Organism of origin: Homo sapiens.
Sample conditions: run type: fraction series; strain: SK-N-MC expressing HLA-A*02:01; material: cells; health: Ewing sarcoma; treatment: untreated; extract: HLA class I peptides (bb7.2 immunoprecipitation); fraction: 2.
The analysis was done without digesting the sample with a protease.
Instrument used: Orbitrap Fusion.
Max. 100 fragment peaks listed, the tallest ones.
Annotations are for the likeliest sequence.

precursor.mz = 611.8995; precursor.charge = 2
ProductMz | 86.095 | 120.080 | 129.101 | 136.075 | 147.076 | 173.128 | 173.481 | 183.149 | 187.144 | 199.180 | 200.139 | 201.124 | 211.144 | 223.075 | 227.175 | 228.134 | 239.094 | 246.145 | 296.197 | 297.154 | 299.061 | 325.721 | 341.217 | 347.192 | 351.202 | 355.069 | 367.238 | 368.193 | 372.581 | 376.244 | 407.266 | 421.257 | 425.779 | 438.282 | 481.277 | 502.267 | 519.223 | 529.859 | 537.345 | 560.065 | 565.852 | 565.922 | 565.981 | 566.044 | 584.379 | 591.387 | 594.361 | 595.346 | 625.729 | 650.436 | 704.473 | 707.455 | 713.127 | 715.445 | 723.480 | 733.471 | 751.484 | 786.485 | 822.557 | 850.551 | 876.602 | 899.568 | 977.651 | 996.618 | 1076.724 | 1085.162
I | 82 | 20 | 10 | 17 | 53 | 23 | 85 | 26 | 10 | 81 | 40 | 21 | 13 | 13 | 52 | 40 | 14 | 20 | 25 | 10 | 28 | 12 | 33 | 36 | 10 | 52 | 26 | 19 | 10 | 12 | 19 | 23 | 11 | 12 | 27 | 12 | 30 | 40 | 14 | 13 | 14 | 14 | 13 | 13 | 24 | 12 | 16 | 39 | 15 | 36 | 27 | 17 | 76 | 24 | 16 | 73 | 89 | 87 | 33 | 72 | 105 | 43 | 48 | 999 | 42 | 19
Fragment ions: 147.076 (y2), 246.145 (y3), 347.192 (y4), 715.445 (y7), 786.485 (y8), 899.568 (y9), 996.618 (y10), 227.175 (b2), 876.602 (b8), 977.651 (b9), 1076.724 (b10), 228.134 (y3-18), 529.859 (b10-18(2+)), 199.180 (a2), 173.128 (internal TV-28), 183.149 (internal LP-28), 201.124 (internal TV), 211.144 (internal LP), 438.282 (internal PIAR), 650.436 (internal PIARVL), 86.095 (imm(L/I))
Potential peptides: {"LLPIARVLTVGA": 0.99}
Mods: none | Molecular formula: C57H103N15O14 | Error: +2.9 ppm | Cleavages seen: 7 of 11 | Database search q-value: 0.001 | Protein: Low-density lipoprotein receptor-related protein 1B (LRP1B, Q9NZR2) | Residues whose order the peaks leave open: R6-L8, G11-A12